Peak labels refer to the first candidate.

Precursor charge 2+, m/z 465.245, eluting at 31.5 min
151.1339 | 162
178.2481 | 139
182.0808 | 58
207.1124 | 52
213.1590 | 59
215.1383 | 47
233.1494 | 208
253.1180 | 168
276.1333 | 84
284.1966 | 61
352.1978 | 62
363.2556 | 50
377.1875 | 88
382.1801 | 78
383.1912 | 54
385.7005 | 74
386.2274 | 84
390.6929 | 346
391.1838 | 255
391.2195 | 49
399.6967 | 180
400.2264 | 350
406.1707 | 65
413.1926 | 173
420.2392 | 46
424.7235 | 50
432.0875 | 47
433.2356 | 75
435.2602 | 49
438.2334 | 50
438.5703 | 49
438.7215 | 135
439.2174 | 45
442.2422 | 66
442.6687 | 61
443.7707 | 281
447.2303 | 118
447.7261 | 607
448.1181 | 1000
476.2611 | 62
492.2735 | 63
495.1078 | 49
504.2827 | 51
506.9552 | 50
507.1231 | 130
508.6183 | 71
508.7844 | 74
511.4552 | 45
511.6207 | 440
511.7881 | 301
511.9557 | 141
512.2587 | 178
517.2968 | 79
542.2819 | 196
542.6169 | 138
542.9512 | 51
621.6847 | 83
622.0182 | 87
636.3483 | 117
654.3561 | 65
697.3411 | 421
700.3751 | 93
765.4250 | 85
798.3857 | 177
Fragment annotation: [(233.1494, "y2+"), (517.2968, "y5+"), (654.3561, "y6+"), (276.1333, "b2+"), (413.1926, "b3+"), (512.2587, "b4+"), (697.3411, "b6+"), (798.3857, "b7+"), (399.6967, "b7++"), (215.1383, "y2-H2O+"), (636.3483, "y6-H2O+"), (390.6929, "b7-H2O++"), (391.1838, "b7-NH3++")]
Best candidate: FQHVGQTL
Conf.: confident
Modified residues: none | Chemical formula: C42H64N12O12 | Theoretical neutral mass: 928.4767 Da | Organism: Homo sapiens | Precursor neutral mass: 928.475 Da | Residues the ladder does not order: F1-Q2, G5-Q6

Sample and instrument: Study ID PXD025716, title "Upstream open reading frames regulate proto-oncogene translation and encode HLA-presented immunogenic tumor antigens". The sample was obtained from Homo sapiens. The sample: material: CD34-enriched hematopoietic progenitor cells from mobilized blood; clinical group: benign (no hematological malignancy); extract: HLA class I peptides (W6/32 immunoaffinity); method: nano-LC-MS/MS, Orbitrap Fusion Lumos, CID, positive. The peptides were not produced by a protease digestion step. Spectra were acquired by CID fragmentation.